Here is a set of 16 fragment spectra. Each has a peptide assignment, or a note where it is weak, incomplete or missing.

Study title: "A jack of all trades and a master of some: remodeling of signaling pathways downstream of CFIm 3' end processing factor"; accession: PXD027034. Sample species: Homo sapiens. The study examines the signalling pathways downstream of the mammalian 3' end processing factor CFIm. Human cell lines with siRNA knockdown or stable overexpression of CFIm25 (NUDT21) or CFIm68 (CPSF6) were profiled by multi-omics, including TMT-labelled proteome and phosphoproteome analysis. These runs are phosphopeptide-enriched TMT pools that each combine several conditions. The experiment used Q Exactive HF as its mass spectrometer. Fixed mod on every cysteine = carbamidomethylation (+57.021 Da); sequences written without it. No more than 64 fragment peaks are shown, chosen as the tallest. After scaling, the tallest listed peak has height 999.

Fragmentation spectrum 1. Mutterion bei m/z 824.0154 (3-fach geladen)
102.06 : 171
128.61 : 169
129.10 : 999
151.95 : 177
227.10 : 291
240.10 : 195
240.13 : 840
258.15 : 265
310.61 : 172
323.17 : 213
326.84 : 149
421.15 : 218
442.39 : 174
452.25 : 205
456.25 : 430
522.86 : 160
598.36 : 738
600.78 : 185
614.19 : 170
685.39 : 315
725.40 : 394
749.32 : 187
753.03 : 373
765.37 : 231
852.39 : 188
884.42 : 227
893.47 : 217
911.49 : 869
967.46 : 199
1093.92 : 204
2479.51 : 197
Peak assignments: no ion series assigned
Leading candidate: not identified

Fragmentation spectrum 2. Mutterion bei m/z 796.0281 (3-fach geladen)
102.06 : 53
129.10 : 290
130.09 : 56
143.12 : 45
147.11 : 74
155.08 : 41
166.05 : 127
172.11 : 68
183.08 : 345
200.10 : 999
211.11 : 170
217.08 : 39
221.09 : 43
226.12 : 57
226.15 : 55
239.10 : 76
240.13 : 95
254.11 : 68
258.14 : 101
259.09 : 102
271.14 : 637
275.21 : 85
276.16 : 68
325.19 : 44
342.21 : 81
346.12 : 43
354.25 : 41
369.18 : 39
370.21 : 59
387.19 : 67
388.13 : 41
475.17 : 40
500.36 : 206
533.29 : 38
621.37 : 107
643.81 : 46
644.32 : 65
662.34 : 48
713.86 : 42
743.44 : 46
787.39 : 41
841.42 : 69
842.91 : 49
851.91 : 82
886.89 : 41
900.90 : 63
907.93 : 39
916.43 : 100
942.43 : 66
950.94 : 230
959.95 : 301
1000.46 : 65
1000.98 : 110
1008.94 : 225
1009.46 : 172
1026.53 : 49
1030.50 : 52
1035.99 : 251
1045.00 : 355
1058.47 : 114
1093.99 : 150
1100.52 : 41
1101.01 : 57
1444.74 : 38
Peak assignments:
y1 +K: 147.11
y2 +K: 275.21
y4 +PK: 500.36
y7 +SSS(+79.97): 841.42
y9 +GK: 1026.53
y15++: 900.90
y17++ +SE: 1008.94
y18++ +V: 1058.47
y19++ +A: 1093.99
b2 +AQ: 200.10
b3 +A: 271.14
b4 +V: 370.21
y1-H2O: 129.10
y1-NH3: 130.09
y7-H3PO4: 743.44
y13-H3PO4: 1444.74
y14-H3PO4++: 787.39
y15-H3PO4++: 851.91
y16-H3PO4++: 916.43
y17-H3PO4++: 959.95
y19-H3PO4++: 1045.00
b2-NH3: 183.08
b3-NH3: 254.11
a2: 172.11
a4: 342.21
SE internal: 217.08
PK internal: 226.15
AVS-H2O internal: 240.13
AVS internal: 258.14
EE internal: 259.09
SEE internal: 346.12
PKK internal: 354.25
AVSE internal: 387.19
EEE internal: 388.13
SEEE internal: 475.17
imm. E: 102.06
Leading candidate: AQAVSEEEEEEEGKSSS(+79.97)PKKK - likely or AQAVSEEEEEEEGKS(+79.97)SSPKKK - long shot or AQAVSEEEEEEEGKSS(+79.97)SPKKK - long shot

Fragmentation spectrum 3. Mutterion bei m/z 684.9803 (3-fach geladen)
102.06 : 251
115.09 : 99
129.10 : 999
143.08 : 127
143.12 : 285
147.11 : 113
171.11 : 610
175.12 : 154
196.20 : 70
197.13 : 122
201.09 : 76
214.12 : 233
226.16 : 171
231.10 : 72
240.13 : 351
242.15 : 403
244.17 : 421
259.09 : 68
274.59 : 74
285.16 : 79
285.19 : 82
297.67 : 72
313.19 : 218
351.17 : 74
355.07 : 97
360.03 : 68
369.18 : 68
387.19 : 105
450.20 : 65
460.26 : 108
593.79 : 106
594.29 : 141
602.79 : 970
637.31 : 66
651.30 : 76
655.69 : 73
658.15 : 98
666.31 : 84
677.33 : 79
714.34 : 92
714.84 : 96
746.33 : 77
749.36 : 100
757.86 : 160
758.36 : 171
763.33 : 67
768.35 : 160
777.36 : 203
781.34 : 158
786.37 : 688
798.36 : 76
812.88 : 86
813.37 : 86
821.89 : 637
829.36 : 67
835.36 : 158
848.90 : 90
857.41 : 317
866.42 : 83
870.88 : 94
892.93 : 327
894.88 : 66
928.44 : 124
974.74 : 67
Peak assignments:
y1 +R: 175.12
y3 +RE: 460.26
y7: 866.42
y11++: 602.79
y14++ +GPS(+79.97): 763.33
y16++ +GS: 835.36
y17++ +A: 870.88
b2 +VA: 171.11
b3 +A: 242.15
b4 +A: 313.19
y11-H2O++: 593.79
y12-H3PO4++: 637.31
y14-H3PO4++: 714.34
y15-H3PO4++: 757.86
y16-H3PO4++: 786.37
y17-H3PO4++: 821.89
y18-H3PO4++: 857.41
y19-H3PO4++: 892.93
y20-H3PO4++: 928.44
a2: 143.12
a4: 285.19
AA-CO internal: 115.09
AA internal: 143.08
AAA internal: 214.12
AAAA internal: 285.16
imm. E: 102.06
y11-H2O++ isotope: 594.29
y14-H3PO4++ isotope: 714.84
y15-H3PO4++ isotope: 758.36
Leading candidate: VAAAAGSGPS(+79.97)PPGSPGHDRER - very likely or VAAAAGSGPSPPGS(+79.97)PGHDRER - long shot
Matched intensity: 59%

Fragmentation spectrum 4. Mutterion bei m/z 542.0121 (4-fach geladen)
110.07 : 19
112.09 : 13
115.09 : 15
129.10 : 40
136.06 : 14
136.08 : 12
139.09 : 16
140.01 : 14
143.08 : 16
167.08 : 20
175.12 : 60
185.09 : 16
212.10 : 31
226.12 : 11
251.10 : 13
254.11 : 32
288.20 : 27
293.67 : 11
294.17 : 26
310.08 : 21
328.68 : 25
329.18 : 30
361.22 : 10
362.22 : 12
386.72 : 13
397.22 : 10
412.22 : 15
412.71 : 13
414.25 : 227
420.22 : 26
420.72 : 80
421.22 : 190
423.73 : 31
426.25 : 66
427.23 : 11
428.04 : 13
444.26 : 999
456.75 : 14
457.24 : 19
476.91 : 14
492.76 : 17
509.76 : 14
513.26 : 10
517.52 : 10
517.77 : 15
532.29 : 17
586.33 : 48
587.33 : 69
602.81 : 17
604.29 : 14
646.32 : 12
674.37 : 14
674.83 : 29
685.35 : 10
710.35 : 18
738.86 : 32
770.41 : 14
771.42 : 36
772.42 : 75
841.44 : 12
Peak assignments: no ion series assigned
Leading candidate: unidentified

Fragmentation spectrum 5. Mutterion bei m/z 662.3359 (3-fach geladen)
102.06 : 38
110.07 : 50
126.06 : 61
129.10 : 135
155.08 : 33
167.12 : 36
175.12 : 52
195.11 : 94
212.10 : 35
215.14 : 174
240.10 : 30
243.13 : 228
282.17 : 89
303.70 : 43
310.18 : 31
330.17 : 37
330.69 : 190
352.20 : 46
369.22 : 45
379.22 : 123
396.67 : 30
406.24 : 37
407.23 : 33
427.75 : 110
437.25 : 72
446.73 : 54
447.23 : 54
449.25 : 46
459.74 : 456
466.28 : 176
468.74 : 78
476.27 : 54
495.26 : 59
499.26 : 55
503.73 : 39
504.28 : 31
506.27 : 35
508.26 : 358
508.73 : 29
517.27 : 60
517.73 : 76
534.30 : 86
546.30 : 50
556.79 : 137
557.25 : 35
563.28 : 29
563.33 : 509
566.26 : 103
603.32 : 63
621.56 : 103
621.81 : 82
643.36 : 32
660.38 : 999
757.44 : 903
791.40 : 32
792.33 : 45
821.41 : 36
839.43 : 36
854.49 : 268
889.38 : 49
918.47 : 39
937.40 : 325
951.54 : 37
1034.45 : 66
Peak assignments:
y1 +R: 175.12
y3 +PP: 369.22
y4 +P: 466.28
y5 +P: 563.33
y5++: 282.17
y6 +P: 660.38
y6++: 330.69
y7 +P: 757.44
y7++: 379.22
y8 +P: 854.49
y8++: 427.75
y9 +P: 951.54
y9++: 476.27
b2 +LE: 243.13
b3 +S: 330.17
b9: 937.40
b10 +P: 1034.45
b10++: 517.73
b11++ +P: 566.26
y3-NH3: 352.20
y4-NH3: 449.25
y5-NH3: 546.30
y6-NH3: 643.36
b9-H3PO4: 839.43
b10-H3PO4++: 468.74
b10-H2O++: 508.73
b11-H3PO4++: 517.27
b11-H2O++: 557.25
a2: 215.14
GP internal: 155.08
PP-CO internal: 167.12
PP internal: 195.11
GGP internal: 212.10
PKGGP internal: 437.25
PKGGPP internal: 534.30
imm. E: 102.06
Leading candidate: LESTS(+79.97)PKGGPPPPPPPPPR - likely or LEST(+79.97)SPKGGPPPPPPPPPR - long shot

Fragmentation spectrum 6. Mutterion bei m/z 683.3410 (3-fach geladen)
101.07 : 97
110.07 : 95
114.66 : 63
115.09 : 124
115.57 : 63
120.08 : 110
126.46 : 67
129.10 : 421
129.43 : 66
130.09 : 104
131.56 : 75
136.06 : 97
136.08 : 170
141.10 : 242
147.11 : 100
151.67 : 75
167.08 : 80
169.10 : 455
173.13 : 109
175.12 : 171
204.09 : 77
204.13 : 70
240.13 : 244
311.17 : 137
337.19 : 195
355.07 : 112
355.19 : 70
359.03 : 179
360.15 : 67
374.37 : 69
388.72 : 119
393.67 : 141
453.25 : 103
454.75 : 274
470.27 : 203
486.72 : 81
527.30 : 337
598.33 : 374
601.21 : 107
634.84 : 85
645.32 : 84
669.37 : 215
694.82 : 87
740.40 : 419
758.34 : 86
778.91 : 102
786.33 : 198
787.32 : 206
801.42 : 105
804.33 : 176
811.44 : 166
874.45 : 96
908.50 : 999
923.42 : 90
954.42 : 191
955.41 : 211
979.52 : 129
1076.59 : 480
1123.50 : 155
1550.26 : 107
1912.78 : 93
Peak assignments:
y1 +R: 175.12
y4 +PPT: 470.27
y5 +G: 527.30
y6 +A: 598.33
y7 +A: 669.37
y8 +A: 740.40
y9 +A: 811.44
y10 +P: 908.50
y10++: 454.75
y11 +A: 979.52
y12 +P: 1076.59
b7: 804.33
b9++ +PA: 486.72
y4-NH3: 453.25
b7-H2O: 786.33
b7-NH3: 787.32
b7-H2O++: 393.67
b9-H3PO4: 874.45
b9-H2O: 954.42
b9-NH3: 955.41
b11-NH3: 1123.50
a1: 101.07
PA-CO internal: 141.10
PA internal: 169.10
APA internal: 240.13
APAA internal: 311.17
PAPA internal: 337.19
Leading candidate: QRSPS(+79.97)PAPAPAPAAAAGPPTR - toss-up or QRS(+79.97)PSPAPAPAPAAAAGPPTR - toss-up

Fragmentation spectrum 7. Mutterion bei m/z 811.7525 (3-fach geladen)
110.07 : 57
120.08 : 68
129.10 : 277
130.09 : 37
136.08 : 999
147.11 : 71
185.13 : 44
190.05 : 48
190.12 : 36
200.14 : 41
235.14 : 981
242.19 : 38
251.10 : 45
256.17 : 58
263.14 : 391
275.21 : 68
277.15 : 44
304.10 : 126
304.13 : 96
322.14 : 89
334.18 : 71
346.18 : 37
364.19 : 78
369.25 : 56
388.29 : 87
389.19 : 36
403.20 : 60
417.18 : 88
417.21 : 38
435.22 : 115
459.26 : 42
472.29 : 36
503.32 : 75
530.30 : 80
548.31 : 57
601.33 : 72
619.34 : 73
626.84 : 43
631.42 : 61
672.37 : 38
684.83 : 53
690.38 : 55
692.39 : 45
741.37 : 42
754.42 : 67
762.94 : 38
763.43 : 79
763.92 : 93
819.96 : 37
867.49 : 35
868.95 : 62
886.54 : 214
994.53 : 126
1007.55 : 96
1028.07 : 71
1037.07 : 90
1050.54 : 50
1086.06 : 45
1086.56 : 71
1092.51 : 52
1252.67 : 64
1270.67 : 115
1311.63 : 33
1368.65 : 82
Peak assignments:
y1 +K: 147.11
y2 +K: 275.21
y3 +I: 388.29
y4 +D: 503.32
y5 +K: 631.42
y8 +PSA: 886.54
y12: 1311.63
y13 +G: 1368.65
y13++: 684.83
y14++ +L: 741.37
y17++ +LAA: 868.95
y20++ +SYL: 1050.54
y21++ +A: 1086.06
b2 +YV: 263.14
b3 +A: 334.18
y1-H2O: 129.10
y1-NH3: 130.09
y13-H3PO4: 1270.67
y14-H3PO4++: 692.39
y16-H3PO4++: 763.43
y17-H3PO4++: 819.96
y21-H3PO4++: 1037.07
b4-H2O: 403.20
a2: 235.14
LA internal: 185.13
AK internal: 200.14
IK internal: 242.19
SY internal: 251.10
LAA internal: 256.17
YL internal: 277.15
ASY-H2O internal: 304.13
ASY internal: 322.14
SYL-H2O internal: 346.18
SYL internal: 364.19
LLAA internal: 369.25
ASYL internal: 435.22
imm. Y: 136.08
y16-H3PO4++ isotope: 763.92
y21++ isotope: 1086.56
Leading candidate: YVASYLLAALGGNSS(+79.97)PSAKDIKK - likely or YVASYLLAALGGNS(+79.97)SPSAKDIKK - long shot

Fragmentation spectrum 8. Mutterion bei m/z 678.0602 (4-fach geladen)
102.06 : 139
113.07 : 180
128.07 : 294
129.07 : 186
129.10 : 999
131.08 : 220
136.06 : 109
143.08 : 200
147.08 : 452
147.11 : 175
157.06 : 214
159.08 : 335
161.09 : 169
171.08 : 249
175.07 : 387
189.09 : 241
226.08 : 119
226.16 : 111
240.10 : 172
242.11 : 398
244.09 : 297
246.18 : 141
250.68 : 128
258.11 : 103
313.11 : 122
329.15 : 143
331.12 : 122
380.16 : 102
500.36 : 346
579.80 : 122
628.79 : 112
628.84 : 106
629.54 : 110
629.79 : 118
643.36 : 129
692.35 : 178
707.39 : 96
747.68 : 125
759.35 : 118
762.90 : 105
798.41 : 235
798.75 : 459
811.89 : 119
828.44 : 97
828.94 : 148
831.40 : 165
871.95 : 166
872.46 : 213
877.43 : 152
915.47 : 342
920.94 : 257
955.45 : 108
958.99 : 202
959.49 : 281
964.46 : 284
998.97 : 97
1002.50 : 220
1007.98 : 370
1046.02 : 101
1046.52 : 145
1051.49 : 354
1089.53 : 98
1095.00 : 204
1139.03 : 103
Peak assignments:
y1 +K: 147.11
y4 +PKK: 500.36
y4++: 250.68
y11++: 692.35
y14++ +NQQ: 877.43
y15++ +S: 920.94
y16++ +S: 964.46
y17++ +S: 1007.98
y18++ +S: 1051.49
y19++ +S: 1095.00
y20+++ +S: 759.35
b2 +AS: 159.08
y1-H2O: 129.10
y11-H3PO4++: 643.36
y12-H3PO4++: 707.39
y13-NH3++: 811.89
y14-H3PO4++: 828.44
y15-H3PO4++: 871.95
y16-H3PO4++: 915.47
y16-H2O++: 955.45
y17-H3PO4++: 958.99
y17-H2O++: 998.97
y18-H3PO4++: 1002.50
y19-H3PO4++: 1046.02
y20-H3PO4++: 1089.53
b3-H2O: 242.11
b4-H2O: 329.15
a2: 131.08
SS-CO internal: 147.08
SS-H2O internal: 157.06
ST-CO internal: 161.09
ST-H2O internal: 171.08
SS internal: 175.07
ST internal: 189.09
PK internal: 226.16
imm. E: 102.06
y14-H3PO4++ isotope: 828.94
y15-H3PO4++ isotope: 872.46
y17-H3PO4++ isotope: 959.49
y19-H3PO4++ isotope: 1046.52
Leading candidate: ASTSSSSSSSSNQQTEKETNT(+79.97)PKKK - toss-up or ASTSSSSSSSSNQQT(+79.97)EKETNTPKKK - long shot or ASTSSSSSSSSNQQTEKET(+79.97)NTPKKK - long shot

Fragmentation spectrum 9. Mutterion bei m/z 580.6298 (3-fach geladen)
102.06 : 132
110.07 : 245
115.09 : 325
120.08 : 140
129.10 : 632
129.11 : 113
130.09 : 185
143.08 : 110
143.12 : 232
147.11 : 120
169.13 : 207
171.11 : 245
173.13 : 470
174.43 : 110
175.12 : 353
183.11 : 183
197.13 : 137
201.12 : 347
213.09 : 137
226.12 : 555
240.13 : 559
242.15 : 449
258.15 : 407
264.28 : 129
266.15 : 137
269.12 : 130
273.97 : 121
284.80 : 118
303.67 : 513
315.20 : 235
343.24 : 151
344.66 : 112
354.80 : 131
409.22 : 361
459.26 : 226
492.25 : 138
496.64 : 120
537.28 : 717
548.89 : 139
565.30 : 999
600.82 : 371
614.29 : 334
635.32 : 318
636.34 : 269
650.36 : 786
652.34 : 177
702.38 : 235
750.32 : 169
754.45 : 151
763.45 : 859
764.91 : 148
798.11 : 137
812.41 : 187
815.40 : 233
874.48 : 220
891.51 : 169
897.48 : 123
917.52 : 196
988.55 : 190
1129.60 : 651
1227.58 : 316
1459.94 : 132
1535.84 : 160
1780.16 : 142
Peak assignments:
y1 +K: 147.11
y3 +PA: 315.20
y10: 1227.58
y10++: 614.29
b2 +LS: 201.12
b3 +G: 258.15
y1-H2O: 129.10
y1-NH3: 130.09
y7-H3PO4: 754.45
y8-H3PO4: 917.52
y8-H3PO4++: 459.26
y10-H3PO4: 1129.60
y10-H3PO4++: 565.30
y11-H3PO4++: 600.82
y12-H3PO4++: 636.34
y15-H3PO4++: 764.91
b2-H2O: 183.11
b3-H2O: 240.13
a2: 173.13
GLA internal: 242.15
Leading candidate: LSGLAAPDYTRLS(+79.97)PAK - very likely or LSGLAAPDYT(+79.97)RLSPAK - long shot
Matched intensity: 41%

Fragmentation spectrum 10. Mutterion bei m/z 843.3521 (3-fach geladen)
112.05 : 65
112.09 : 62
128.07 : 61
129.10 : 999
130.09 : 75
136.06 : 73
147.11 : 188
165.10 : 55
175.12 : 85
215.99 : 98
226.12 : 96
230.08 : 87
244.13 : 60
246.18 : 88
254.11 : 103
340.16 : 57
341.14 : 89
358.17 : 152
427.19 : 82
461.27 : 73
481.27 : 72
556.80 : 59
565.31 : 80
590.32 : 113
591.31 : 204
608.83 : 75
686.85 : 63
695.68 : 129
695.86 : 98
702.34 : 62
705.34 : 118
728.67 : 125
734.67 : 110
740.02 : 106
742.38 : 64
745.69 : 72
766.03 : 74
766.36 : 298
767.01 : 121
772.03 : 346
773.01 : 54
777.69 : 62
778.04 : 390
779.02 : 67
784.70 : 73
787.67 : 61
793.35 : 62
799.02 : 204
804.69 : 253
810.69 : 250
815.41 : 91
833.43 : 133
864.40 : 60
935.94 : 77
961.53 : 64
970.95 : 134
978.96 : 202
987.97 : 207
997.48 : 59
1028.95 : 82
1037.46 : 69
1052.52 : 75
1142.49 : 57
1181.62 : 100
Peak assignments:
y1 +K: 147.11
y2 +V: 246.18
y4 +TN: 461.27
y5 +E: 590.32
y6 +D: 705.34
y7 +K: 833.43
y8 +K: 961.53
y8++: 481.27
b2 +ND: 230.08
b3 +K: 358.17
y1-H2O: 129.10
y1-NH3: 130.09
y10-H3PO4++: 565.31
y11-H3PO4++: 608.83
y15-H3PO4++: 864.40
b3-H2O: 340.16
b3-NH3: 341.14
b4-H2O: 427.19
b20-H3PO4++: 1142.49
precursor-H3PO4+++: 810.69
Leading candidate: NDKSEEEQSS(+79.97)SS(+79.97)VKKDETNVK - long shot or NDKS(+79.97)EEEQSSSS(+79.97)VKKDETNVK - long shot or NDKSEEEQS(+79.97)SSS(+79.97)VKKDETNVK - long shot or NDKSEEEQSS(+79.97)S(+79.97)SVKKDETNVK - long shot

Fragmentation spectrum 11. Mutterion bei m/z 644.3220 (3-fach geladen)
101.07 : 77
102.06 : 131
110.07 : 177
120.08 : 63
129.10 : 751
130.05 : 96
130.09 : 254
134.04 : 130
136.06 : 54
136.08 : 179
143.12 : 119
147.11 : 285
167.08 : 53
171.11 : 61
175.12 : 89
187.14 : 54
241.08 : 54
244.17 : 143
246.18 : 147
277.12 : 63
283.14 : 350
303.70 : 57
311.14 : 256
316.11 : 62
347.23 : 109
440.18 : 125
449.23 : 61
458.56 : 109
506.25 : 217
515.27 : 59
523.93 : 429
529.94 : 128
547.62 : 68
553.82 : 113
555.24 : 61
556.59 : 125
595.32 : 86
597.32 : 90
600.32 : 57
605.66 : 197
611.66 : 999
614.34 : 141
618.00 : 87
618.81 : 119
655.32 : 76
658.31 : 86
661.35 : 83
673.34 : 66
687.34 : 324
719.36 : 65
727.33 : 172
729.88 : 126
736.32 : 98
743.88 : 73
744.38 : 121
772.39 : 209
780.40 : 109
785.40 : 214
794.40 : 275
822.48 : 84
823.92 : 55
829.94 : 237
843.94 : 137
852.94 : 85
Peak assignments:
y1 +K: 147.11
y2 +V: 246.18
y3 +T: 347.23
y8: 822.48
y10++ +QR: 553.82
b2 +AV: 171.11
b6: 658.31
b9++ +S(+79.97)QR: 555.24
b13++: 736.32
y1-H2O: 129.10
y1-NH3: 130.09
b7-H3PO4: 727.33
b9-H3PO4++: 506.25
b12-H3PO4++: 618.81
b13-H3PO4++: 687.34
b14-H3PO4++: 743.88
b15-H3PO4++: 794.40
b16-H3PO4++: 843.94
a2: 143.12
precursor-H3PO4+++: 611.66
imm. Q: 101.07
imm. E: 102.06
imm. H: 110.07
b14-H3PO4++ isotope: 744.38
Leading candidate: AVSREDS(+79.97)QRPGAHLTVK - very likely or AVS(+79.97)REDSQRPGAHLTVK - long shot
Matched intensity: 51%

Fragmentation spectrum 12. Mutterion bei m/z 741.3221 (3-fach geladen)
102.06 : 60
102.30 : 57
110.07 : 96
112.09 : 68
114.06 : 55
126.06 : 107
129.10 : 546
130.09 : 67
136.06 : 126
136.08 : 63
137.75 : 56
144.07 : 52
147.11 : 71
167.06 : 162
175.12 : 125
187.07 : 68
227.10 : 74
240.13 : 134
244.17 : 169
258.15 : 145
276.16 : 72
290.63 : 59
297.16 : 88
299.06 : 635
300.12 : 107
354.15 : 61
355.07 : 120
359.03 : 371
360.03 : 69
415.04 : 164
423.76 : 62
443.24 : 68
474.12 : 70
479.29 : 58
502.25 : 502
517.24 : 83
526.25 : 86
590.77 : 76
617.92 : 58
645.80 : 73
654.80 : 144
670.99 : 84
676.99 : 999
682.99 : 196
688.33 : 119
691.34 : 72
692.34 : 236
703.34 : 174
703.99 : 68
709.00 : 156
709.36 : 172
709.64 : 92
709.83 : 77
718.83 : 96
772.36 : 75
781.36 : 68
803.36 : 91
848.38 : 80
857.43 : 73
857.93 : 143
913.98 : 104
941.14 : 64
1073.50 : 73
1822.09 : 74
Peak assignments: no ion series assigned
Leading candidate: not identified

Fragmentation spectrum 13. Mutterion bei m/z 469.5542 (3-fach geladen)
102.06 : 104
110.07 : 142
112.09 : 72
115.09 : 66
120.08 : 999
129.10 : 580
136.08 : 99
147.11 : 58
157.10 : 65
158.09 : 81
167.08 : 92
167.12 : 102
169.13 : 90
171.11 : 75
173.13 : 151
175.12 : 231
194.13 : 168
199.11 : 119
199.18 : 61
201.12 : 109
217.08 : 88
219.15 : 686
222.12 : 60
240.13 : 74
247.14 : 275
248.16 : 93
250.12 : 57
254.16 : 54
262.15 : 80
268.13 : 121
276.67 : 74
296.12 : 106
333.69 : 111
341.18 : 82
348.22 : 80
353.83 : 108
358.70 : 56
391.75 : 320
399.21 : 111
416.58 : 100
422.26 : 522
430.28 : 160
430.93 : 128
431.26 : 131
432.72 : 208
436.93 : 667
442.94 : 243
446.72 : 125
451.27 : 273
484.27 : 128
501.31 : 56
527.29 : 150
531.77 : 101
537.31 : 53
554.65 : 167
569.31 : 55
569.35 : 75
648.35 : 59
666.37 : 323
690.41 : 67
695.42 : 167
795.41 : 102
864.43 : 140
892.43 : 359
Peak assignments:
y1 +R: 175.12
y2 +S: 262.15
y3 +H: 399.21
y5 +VA: 569.31
y6 +P: 666.37
y6++: 333.69
y7 +E: 795.41
y9+++ +PS(+79.97): 353.83
b2 +FV: 247.14
y1-NH3: 158.09
y6-H2O: 648.35
y8-H3PO4: 864.43
y8-H3PO4++: 432.72
y10-H3PO4++: 531.77
a2: 219.15
imm. E: 102.06
imm. H: 110.07
imm. R-NH3: 112.09
imm. F: 120.08
Leading candidate: FVTPS(+79.97)EPVAHSR - very likely or FVT(+79.97)PSEPVAHSR - long shot
Matched intensity: 37%

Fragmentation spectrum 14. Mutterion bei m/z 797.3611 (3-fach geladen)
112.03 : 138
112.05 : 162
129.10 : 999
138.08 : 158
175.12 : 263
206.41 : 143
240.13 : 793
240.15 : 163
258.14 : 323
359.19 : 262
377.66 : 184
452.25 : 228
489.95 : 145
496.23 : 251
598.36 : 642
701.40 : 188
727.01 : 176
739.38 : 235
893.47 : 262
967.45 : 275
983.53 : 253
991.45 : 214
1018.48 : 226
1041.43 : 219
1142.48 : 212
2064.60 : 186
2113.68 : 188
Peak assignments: no ion series assigned
Leading candidate: not identified

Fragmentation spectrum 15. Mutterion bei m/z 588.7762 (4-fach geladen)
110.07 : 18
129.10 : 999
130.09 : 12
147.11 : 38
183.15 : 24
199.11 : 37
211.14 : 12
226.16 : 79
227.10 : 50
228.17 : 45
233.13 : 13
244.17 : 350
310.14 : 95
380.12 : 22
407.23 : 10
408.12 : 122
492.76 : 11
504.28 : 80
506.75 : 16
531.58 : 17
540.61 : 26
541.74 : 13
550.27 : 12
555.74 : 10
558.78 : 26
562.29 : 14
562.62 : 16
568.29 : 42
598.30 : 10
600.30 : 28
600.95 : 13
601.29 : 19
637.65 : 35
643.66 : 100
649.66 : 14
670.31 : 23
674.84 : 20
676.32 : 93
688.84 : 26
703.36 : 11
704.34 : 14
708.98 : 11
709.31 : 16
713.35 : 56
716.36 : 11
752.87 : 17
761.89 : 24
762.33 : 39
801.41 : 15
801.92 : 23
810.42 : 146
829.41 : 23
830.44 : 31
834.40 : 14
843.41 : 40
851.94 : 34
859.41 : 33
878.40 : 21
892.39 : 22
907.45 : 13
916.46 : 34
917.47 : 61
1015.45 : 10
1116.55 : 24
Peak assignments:
y1 +K: 147.11
y2 +P: 244.17
y3 +Y: 407.23
y4 +P: 504.28
y9: 1015.45
y15++: 859.41
y18+++ +PET(+79.97): 708.98
b2 +VK: 228.17
y1-H2O: 129.10
y1-NH3: 130.09
y2-H2O: 226.16
y8-H3PO4: 830.44
y9-H3PO4: 917.47
y14-H3PO4++: 761.89
y15-H3PO4++: 810.42
b2-NH3: 211.14
PET(+79.97) internal: 408.12
PPRQSH internal: 703.36
imm. H: 110.07
y18+++ isotope: 709.31
Leading candidate: VKPET(+79.97)PPRQSHSGSIS(+79.97)PYPK - likely or VKPET(+79.97)PPRQSHSGS(+79.97)ISPYPK - long shot

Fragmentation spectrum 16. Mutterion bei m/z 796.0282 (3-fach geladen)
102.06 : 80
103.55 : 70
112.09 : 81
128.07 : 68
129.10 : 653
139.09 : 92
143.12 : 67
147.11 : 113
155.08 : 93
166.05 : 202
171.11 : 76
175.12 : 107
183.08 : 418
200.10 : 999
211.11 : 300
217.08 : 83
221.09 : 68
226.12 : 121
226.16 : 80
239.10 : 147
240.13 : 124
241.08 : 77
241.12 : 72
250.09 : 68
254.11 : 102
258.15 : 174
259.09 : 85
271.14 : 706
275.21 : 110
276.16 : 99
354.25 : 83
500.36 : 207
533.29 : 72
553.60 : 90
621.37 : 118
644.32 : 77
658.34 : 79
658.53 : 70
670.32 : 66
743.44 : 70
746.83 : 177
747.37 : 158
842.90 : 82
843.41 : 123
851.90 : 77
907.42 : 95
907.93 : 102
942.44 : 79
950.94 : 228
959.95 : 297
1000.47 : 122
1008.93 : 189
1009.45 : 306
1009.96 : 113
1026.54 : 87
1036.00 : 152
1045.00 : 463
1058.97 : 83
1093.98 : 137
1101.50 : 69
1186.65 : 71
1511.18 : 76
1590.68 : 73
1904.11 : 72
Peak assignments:
y1 +K: 147.11
y2 +K: 275.21
y4 +PK: 500.36
y9: 1026.54
y17++: 1008.93
y19++ +AV: 1093.98
b2 +AQ: 200.10
b3 +A: 271.14
y1-H2O: 129.10
y7-H3PO4: 743.44
y11-H3PO4: 1186.65
y12-H3PO4++: 658.34
y15-H3PO4++: 851.90
y17-H3PO4++: 959.95
y19-H3PO4++: 1045.00
b2-NH3: 183.08
b3-NH3: 254.11
AV-CO internal: 143.12
AV internal: 171.11
SE internal: 217.08
PK internal: 226.16
AVS-H2O internal: 240.13
EE-H2O internal: 241.08
AVS internal: 258.15
EE internal: 259.09
PKK internal: 354.25
imm. E: 102.06
y17++ isotope: 1009.45
y17++ 2nd isotope: 1009.96
Leading candidate: AQAVSEEEEEEEGKSSS(+79.97)PKKK - toss-up or AQAVSEEEEEEEGKS(+79.97)SSPKKK - long shot or AQAVSEEEEEEEGKSS(+79.97)SPKKK - long shot